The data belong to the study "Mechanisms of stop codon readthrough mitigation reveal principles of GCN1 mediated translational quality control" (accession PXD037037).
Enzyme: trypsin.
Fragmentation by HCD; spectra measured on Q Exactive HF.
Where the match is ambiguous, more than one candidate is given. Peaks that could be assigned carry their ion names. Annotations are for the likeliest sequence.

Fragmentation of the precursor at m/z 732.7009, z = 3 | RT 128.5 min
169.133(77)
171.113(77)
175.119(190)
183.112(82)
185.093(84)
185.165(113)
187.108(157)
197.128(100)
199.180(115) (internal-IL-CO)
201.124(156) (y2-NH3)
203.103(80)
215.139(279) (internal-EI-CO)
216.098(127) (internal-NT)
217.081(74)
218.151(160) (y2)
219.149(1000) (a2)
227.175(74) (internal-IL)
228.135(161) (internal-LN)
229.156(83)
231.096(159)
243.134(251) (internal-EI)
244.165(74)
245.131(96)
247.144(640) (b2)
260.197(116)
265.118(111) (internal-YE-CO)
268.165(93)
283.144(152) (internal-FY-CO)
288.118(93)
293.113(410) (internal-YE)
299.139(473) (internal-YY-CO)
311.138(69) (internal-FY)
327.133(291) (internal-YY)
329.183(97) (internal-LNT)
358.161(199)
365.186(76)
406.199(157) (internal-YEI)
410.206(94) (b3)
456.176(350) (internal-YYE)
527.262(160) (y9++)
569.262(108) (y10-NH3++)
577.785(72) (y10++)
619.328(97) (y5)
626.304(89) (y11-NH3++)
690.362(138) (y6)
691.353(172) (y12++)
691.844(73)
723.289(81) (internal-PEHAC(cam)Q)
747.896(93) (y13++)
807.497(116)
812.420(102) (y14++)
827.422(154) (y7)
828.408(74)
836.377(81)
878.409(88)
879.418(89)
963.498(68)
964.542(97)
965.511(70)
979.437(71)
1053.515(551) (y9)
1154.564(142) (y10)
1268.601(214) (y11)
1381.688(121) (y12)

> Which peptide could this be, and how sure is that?
VFYYEILNTPEHAC(cam)QLAK
Confidence in the match: confident, 99%
Alternative assignments: n/a